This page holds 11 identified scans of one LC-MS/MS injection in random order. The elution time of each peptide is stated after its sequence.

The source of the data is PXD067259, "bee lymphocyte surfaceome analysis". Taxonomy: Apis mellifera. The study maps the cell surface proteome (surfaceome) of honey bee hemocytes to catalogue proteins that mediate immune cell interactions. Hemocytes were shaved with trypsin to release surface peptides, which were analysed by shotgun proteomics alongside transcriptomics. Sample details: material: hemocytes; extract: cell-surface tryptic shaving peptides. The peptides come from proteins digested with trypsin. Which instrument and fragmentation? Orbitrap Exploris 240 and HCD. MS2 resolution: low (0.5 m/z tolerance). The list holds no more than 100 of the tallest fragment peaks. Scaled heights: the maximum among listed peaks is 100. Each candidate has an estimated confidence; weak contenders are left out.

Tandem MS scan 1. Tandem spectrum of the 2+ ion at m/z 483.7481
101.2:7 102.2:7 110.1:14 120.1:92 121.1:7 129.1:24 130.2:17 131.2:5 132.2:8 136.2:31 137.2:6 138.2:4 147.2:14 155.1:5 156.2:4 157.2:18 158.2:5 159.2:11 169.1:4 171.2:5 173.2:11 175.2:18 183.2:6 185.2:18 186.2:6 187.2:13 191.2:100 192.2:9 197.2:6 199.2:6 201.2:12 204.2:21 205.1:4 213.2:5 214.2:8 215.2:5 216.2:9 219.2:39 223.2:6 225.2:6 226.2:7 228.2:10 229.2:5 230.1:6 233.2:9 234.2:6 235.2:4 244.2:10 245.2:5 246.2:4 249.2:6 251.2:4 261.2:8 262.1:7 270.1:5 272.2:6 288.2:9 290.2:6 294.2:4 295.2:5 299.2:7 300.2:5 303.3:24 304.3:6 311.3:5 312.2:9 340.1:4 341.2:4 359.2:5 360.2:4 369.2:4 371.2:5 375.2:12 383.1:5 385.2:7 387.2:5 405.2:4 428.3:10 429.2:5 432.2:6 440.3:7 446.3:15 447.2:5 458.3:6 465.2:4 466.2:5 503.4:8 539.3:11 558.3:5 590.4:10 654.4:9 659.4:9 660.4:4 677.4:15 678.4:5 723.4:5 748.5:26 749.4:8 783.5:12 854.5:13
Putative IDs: {"AFASSAEVGK": "high"}
Peak labels: a2 at 191.2, imm. F at 120.1, b2 at 219.2, y8 at 748.5, y3 at 303.3, y1-H2O at 129.1, y2 at 204.2, y7 at 677.4, b5-H2O at 446.3, y1 at 147.2, y2-NH3 at 187.2, b2-H2O at 201.2, y6 at 590.4, y7-H2O at 659.4, y5 at 503.4, y8 M+1 at 749.4, y4 at 432.2, b3 at 290.2, b3-H2O at 272.2, y7 M+1 at 678.4, b4-H2O at 359.2, b5-H2O M+1 at 447.2
tR = 10.0 min

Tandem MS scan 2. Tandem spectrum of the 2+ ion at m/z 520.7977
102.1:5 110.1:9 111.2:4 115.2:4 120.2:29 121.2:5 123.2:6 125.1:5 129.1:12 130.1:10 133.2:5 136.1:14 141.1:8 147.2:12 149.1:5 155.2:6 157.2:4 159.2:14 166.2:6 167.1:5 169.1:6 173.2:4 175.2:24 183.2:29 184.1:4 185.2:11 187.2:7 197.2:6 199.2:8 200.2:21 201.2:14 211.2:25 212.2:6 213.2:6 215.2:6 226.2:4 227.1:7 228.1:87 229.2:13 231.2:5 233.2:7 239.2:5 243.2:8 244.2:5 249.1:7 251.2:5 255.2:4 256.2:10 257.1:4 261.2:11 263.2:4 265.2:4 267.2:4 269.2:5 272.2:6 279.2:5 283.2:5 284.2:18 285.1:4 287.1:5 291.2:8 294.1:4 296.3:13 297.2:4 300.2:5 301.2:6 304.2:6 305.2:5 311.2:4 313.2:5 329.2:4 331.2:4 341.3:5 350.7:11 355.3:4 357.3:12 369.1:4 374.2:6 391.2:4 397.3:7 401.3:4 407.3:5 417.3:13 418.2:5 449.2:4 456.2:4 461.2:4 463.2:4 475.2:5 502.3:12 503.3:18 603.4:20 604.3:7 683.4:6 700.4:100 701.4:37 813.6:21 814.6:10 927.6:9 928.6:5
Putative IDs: {"LNLPWIER": "high"}
Peak labels: y5 at 700.4, b2 at 228.1, y5 M+1 at 701.4, b2-NH3 at 211.2, y1 at 175.2, a2 at 200.2, y6 at 813.6, y4 at 603.4, imm. W at 159.2, y3 at 417.3, y5++ at 350.7, y6 M+1 at 814.6, y7 at 927.6, y4 M+1 at 604.3, y2 at 304.2, y5-NH3 at 683.4, y7 M+1 at 928.6, y3 M+1 at 418.2, b3 at 341.3, a3 at 313.2, y1-H2O at 157.2
tR = 41.7 min

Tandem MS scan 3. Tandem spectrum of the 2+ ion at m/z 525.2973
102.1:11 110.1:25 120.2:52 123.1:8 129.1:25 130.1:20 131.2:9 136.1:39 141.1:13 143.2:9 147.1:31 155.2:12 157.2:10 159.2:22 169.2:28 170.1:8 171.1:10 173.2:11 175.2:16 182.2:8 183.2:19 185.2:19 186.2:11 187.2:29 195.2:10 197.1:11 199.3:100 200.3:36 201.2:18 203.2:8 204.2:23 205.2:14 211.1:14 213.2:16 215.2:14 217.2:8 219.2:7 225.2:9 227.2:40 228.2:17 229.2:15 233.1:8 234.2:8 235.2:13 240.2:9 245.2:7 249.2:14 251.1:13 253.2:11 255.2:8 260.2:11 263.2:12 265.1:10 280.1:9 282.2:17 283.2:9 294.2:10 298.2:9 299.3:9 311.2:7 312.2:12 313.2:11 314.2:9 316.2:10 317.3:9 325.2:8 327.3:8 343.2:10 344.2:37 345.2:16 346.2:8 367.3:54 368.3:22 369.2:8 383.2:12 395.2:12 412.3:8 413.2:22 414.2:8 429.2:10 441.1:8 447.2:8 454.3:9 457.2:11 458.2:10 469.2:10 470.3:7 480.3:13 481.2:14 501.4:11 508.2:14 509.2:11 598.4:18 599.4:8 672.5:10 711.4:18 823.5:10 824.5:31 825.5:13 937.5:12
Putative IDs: {"ILIDDIYGK": "high"}
Peak labels: a2 at 199.3, y3 at 367.3, b2 at 227.2, imm. Y at 136.1, y1 at 147.1, y1-H2O at 129.1, y2 at 204.2, y4 at 480.3, a3 at 312.2, y7 at 823.5, y7++ at 412.3
tR = 31.0 min

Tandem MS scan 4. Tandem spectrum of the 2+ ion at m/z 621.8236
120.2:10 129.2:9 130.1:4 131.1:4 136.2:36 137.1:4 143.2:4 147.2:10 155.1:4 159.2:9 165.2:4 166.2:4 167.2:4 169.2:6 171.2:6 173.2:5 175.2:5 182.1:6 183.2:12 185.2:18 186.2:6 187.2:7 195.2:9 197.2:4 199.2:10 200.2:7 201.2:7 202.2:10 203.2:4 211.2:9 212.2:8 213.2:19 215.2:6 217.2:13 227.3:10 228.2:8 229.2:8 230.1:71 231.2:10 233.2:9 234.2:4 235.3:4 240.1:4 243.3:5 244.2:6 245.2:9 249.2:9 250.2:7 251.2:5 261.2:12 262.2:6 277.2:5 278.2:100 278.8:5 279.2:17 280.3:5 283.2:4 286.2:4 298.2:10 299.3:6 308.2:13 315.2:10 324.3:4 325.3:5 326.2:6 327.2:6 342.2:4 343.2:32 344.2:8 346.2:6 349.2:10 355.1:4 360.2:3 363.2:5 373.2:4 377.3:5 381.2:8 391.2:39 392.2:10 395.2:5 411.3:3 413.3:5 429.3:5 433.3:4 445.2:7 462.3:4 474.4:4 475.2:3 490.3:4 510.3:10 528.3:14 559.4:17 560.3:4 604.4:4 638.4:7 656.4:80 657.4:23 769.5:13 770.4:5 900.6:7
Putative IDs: {"DNIMLPPISDK": "high"}
Peak labels: y6 at 656.4, b2 at 230.1, b3 at 343.2, y6 M+1 at 657.4, b2-NH3 at 213.2, y5 at 559.4, y7 at 769.5, y3 at 349.2, a3 at 315.2, a2 at 202.2, y1 at 147.2, y1-H2O at 129.2, y2-NH3 at 245.2, y8 at 900.6, y6-H2O at 638.4, y2 at 262.2, b3-NH3 at 326.2, y2-H2O at 244.2, b3-H2O at 325.3, y7 M+1 at 770.4, y5 M+1 at 560.3, y4 at 462.3, b4 at 474.4
tR = 32.5 min

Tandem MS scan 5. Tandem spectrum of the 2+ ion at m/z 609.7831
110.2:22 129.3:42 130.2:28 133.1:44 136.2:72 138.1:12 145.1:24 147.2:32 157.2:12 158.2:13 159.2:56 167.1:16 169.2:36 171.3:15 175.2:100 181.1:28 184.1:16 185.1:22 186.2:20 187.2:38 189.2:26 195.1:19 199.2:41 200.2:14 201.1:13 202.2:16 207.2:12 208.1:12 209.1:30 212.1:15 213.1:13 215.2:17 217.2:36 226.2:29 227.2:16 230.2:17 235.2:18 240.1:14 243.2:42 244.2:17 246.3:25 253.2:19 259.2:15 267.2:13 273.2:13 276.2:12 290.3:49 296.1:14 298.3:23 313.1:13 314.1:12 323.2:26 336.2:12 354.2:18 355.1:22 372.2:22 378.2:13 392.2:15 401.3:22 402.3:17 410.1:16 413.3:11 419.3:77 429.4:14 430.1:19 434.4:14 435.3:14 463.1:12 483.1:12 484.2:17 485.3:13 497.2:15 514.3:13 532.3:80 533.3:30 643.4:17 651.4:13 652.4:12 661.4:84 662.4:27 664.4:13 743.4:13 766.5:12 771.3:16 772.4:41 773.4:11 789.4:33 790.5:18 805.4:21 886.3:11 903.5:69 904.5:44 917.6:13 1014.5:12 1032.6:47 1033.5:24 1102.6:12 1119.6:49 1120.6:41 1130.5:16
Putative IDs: {"VSENQEIEDR": "high"}
Peak labels: y1 at 175.2, y5 at 661.4, y4 at 532.3, y3 at 419.3, y7 at 903.5, a2 at 159.2, y9 at 1119.6, y2 at 290.3, y8 at 1032.6, y7 M+1 at 904.5, y9 M+1 at 1120.6, b2 at 187.2, b2-H2O at 169.2, y6 at 789.4, y4 M+1 at 533.3, y5 M+1 at 662.4, y8 M+1 at 1033.5, b3-H2O at 298.3, y3-H2O at 401.3, b4 at 430.1, y6 M+1 at 790.5, y5-H2O at 643.4, y1-NH3 at 158.2, y2-NH3 at 273.2, y9-NH3 at 1102.6, y1-H2O at 157.2, b4-NH3 at 413.3
tR = 8.7 min

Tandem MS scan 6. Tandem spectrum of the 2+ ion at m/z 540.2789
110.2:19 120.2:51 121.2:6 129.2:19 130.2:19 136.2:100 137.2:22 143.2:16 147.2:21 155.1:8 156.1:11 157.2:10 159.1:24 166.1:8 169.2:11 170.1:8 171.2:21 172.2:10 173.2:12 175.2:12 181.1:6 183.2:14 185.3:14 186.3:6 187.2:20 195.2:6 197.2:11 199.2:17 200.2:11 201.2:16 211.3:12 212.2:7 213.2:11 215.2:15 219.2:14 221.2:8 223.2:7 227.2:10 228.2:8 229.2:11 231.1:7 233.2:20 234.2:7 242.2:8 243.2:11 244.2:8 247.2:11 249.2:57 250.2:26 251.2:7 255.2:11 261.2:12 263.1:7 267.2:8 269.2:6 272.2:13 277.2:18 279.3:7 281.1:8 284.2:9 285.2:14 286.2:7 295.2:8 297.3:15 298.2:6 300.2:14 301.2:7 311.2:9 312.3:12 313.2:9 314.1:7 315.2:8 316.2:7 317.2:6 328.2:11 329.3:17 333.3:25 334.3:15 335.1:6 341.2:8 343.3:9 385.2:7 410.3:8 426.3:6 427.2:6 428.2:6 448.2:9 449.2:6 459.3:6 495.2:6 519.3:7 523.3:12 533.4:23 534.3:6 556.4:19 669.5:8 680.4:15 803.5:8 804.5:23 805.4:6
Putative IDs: {"YIGNLADWK": "fairly high", "NEGVFSLWK": "very low"}
Peak labels, taking the likeliest candidate: a2 at 249.2, y2 at 333.3, imm. W at 159.1, y1 at 147.2, y1-NH3 at 130.2, y1-H2O at 129.2, b2 at 277.2, y3 or b4 at 448.2, y7 at 803.5, y2-H2O at 315.2, y4 at 519.3
tR = 28.9 min

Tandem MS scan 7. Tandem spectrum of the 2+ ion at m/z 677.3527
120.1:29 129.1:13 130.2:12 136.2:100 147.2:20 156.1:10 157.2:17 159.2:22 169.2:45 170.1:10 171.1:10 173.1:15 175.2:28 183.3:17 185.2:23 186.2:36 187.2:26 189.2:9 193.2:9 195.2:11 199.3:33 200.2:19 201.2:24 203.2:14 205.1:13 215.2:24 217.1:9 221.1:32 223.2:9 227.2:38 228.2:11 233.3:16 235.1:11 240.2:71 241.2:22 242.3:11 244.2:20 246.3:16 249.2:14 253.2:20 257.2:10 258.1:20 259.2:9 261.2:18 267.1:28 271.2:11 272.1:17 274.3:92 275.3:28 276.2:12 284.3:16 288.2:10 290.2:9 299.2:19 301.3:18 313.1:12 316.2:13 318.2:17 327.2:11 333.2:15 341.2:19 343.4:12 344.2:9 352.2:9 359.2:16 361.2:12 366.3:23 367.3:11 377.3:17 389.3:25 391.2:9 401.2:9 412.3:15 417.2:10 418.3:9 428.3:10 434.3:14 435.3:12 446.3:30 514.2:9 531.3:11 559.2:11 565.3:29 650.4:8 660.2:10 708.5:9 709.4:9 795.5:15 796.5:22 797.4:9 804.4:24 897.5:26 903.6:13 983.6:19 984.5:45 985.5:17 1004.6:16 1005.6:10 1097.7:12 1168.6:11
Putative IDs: {"VSALSTSGYVDVR": "high"}
Peak labels: imm. Y at 136.2, y2 at 274.3, b3-H2O at 240.2, b2-H2O at 169.2, y1 at 175.2, y3 at 389.3, a2 at 159.2, b3 at 258.1, y9 at 983.6, y1-H2O at 157.2, y7 at 795.5, a4 at 343.4, y6 at 708.5
tR = 24.1 min

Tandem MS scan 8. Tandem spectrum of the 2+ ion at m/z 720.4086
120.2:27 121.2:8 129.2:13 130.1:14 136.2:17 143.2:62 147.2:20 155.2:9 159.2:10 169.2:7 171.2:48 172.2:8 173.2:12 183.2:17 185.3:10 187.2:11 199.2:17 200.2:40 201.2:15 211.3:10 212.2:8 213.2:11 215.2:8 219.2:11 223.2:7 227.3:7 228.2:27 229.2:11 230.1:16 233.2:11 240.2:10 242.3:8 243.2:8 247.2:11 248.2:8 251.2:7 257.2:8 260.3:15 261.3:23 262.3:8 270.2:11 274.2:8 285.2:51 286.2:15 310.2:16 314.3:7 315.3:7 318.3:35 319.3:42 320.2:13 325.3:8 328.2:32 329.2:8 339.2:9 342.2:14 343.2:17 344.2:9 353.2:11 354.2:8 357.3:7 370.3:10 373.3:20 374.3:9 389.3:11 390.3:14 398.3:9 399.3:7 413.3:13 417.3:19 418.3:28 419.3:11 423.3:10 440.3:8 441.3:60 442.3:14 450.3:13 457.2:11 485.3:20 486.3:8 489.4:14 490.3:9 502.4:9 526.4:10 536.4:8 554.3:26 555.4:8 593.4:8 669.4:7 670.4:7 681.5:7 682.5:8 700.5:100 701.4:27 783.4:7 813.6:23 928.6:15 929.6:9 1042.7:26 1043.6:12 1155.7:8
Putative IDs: {"GLNLNDIPTELIK": "high"}
Peak labels: y6 at 700.5, a2 at 143.2, b3 at 285.2, b2 at 171.2, y6 M+1 at 701.4, y9 at 1042.7, y7 at 813.6, y4-NH3 at 485.3, y3 at 373.3, y1 at 147.2, y8 at 928.6, y2 at 260.3, y1-NH3 at 130.1, y1-H2O at 129.2, y9 M+1 at 1043.6, a4 at 370.3, b4 at 398.3, y4 at 502.4, y8 M+1 at 929.6, y4-NH3 M+1 at 486.3, y6-H2O at 682.5, y2-H2O at 242.3, y10 at 1155.7, a3 at 257.2
tR = 47.5 min

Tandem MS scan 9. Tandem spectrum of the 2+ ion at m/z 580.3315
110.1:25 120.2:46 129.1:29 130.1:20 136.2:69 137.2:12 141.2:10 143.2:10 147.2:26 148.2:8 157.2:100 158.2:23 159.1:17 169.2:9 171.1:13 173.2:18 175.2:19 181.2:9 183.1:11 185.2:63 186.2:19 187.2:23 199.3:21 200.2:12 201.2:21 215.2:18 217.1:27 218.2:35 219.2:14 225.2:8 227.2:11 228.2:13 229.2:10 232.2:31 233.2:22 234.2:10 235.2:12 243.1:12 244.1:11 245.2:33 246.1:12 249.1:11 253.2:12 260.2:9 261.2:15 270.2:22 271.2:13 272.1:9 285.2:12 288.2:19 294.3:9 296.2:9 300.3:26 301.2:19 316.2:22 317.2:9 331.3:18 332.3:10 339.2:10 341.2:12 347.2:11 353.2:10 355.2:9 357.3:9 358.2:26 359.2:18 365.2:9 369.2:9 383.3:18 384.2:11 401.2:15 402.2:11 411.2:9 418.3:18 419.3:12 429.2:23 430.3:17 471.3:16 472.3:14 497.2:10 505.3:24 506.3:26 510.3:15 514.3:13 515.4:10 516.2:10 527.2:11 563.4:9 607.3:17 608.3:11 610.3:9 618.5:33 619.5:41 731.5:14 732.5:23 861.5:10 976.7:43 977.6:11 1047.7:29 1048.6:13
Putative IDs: {"LADEIISSIAK": "high"}
Peak labels: a2 at 157.2, b2 at 185.2, y2 at 218.2, y6 at 618.5, y1-H2O at 129.1, b3 at 300.3, y1 at 147.2, y5 at 505.3, b4 at 429.2, y3 at 331.3, y4 at 418.3, a4 at 401.2, y7 at 731.5, b4-H2O at 411.2
tR = 33.6 min

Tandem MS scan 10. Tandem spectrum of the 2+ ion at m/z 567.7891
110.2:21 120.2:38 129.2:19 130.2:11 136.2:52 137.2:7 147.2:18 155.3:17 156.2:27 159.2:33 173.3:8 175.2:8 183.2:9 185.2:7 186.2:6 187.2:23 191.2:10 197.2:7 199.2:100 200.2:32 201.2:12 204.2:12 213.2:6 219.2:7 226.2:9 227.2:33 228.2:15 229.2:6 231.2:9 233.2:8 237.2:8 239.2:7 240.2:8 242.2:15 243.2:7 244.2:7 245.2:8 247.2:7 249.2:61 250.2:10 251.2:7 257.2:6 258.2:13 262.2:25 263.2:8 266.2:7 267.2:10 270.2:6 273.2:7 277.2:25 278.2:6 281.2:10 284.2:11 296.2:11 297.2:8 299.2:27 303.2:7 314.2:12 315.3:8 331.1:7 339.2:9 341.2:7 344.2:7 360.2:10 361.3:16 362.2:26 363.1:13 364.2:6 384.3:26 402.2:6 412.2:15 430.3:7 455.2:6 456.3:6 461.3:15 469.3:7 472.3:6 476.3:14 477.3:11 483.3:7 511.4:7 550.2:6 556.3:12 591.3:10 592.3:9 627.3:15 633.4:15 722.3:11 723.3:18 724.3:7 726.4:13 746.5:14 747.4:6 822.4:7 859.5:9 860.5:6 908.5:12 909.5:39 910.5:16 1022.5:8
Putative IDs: {"LLSVMDDVDK": "high"}
Peak labels: a2 at 199.2, b2 at 227.2, y2 at 262.2, y1-H2O at 129.2, y1 at 147.2, y3 at 361.3, y4 at 476.3, y8 at 908.5, b3 at 314.2, b3-H2O or y5++ at 296.2, y6 at 722.3, y5 at 591.3, y2-NH3 at 245.2, y9++ at 511.4, y2-H2O at 244.2, y3-NH3 at 344.2
tR = 26.9 min

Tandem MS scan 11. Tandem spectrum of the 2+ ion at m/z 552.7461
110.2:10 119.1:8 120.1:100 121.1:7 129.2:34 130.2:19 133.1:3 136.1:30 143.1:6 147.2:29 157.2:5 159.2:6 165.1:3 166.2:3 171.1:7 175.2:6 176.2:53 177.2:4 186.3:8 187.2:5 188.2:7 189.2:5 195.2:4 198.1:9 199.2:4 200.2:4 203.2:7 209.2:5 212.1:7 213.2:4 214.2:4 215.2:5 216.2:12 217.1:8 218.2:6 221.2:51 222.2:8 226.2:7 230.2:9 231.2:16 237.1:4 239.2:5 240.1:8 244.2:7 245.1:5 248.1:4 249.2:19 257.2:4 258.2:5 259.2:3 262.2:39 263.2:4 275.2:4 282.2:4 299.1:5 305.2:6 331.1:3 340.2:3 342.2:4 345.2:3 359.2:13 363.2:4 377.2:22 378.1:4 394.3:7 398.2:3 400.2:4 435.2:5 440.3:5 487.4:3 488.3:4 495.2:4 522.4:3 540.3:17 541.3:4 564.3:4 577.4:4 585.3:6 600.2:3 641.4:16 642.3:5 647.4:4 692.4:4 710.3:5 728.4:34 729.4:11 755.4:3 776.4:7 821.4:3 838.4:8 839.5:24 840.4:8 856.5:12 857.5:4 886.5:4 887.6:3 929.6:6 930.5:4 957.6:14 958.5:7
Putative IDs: {"FTQSTYDDK": "high"}
Peak labels: a2 at 221.2, y2 at 262.2, y6 at 728.4, y1-H2O at 129.2, imm. Y at 136.1, y1 at 147.2, y7-NH3 at 839.5, y3 or b3 at 377.2, b2 at 249.2, y4 at 540.3, b2-H2O at 231.2, y5 at 641.4, y8 at 957.6, b3-H2O or y3-H2O at 359.2, y7 at 856.5, y6 M+1 at 729.4, y7-H2O at 838.4, y7-NH3 M+1 at 840.4, y2-H2O at 244.2, y5 M+1 at 642.3, y4 M+1 at 541.3, y7 M+1 at 857.5, y4-H2O at 522.4
tR = 8.4 min